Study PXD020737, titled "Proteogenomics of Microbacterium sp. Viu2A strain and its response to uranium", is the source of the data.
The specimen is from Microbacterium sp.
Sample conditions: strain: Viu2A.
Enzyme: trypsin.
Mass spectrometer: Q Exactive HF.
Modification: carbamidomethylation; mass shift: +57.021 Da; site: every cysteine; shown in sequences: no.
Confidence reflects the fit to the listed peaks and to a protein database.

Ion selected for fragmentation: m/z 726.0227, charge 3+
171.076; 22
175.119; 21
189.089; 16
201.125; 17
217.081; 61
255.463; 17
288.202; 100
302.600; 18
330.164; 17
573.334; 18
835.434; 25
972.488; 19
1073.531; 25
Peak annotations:
175.12 y1
288.20 y2
573.33 y5
835.43 y7
972.49 y8
1073.53 y9
217.08 b2
330.16 b3
189.09 a2
First choice: TDIADPTEFLTHFDGLDLR
Match probability: 0.90
Alternatives: nothing close
Formula: C97H146N24O33
Calculated monoisotopic mass: 2175.0484 Da
Error: -1.0 ppm
From protein: Ribosome small subunit-dependent GTPase A (rsgA, A0ACD4B227)
Position in protein: 174-192
Neutral mass: 2175.046 Da
Order taken from the database: T1-D2, A4-L10, F13-D14, G15-D17